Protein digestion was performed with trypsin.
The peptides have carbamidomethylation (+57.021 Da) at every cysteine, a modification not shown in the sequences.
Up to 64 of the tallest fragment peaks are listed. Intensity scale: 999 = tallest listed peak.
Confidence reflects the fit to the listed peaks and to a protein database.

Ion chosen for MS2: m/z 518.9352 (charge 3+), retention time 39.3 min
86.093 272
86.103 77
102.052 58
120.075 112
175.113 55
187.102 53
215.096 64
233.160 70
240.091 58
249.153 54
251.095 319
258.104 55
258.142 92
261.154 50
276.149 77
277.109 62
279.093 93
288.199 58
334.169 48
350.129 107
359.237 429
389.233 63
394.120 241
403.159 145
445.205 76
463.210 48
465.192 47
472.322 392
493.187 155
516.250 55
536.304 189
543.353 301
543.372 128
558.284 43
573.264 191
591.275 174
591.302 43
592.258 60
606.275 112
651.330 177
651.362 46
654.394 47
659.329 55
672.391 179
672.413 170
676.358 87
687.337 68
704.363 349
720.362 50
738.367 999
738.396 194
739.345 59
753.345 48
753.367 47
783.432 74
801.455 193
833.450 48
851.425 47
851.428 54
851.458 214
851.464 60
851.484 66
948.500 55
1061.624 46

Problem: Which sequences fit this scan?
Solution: EQYLGLLSDFLEK, 0.99

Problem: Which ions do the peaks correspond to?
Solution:
Imm-L/I: 86.093
b2: 258.104
y2-H2O: 258.142
y2: 276.149
y3: 389.233
b3-H2O: 403.159
b4-H2O: 516.250
y4: 536.304
b5-H2O: 573.264
b5: 591.275
y5: 651.330
a6: 676.358
b6-NH3: 687.337
b6: 704.363
y6-H2O: 720.362
y6: 738.367
y7-H2O: 833.450
y7: 851.458
Probably co-isolated: DYDVLFEEAIALR, charge 3, m/z 518.60; its peaks: y2 288.199, y3 359.237, b3 394.120, y4 472.322, b4 493.187, b5 606.275, b6 753.345